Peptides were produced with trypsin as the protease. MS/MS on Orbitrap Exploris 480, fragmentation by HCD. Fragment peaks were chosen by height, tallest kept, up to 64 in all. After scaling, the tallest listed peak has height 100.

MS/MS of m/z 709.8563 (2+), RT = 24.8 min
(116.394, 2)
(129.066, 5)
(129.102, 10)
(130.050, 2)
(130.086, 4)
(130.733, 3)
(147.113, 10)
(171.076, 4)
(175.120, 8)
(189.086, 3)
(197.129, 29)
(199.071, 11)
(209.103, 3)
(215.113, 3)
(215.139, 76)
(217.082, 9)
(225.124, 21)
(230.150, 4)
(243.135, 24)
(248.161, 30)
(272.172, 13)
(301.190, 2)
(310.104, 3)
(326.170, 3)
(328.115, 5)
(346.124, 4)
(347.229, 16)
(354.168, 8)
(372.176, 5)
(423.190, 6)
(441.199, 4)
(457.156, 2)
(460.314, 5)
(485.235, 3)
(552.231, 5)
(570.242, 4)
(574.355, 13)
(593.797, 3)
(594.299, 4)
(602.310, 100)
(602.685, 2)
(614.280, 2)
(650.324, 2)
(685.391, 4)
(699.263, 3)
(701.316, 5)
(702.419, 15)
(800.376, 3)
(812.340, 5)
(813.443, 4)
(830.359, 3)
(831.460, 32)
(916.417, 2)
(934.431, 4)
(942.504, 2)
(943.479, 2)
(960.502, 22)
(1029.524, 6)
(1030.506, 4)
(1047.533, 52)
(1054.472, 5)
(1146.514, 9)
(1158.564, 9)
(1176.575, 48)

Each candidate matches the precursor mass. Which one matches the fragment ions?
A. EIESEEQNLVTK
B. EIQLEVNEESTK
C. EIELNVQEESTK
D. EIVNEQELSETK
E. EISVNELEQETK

It is A, EIESEEQNLVTK.

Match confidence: 99%
Identified fragments:
| m/z | ion |
|---|---|
| 215.14 | a2 |
| 1047.53 | y9 |
| 1176.58 | y10 |
| 831.46 | y7 |
| 248.16 | y2 |
| 243.14 | b2 |
| 960.50 | y8 |
| 225.12 | b2-H2O |
| 347.23 | y3 |
| 702.42 | y6 |
| 574.36 | y5 |
| 199.07 | internal ES-H2O |
| 147.11 | y1 |
| 129.10 | y1-H2O |
| 1158.56 | y10-H2O |
| 217.08 | internal ES |
| 354.17 | b3-H2O |
| 1029.52 | y9-H2O |
| 460.31 | y4 |
| 328.12 | internal ESE-H2O |
| 372.18 | b3 |
| 1054.47 | b9-H2O |
| 685.39 | y6-NH3 |
| 130.09 | y1-NH3 |
| 570.24 | b5-H2O |
| 1030.51 | y9-NH3 |
| 441.20 | b4-H2O |
| 346.12 | internal ESE |
| 813.44 | y7-H2O |
| 230.15 | y2-H2O |
| 189.09 | internal ES-CO |
| 485.24 | internal EQNL |
| 943.48 | y8-NH3 |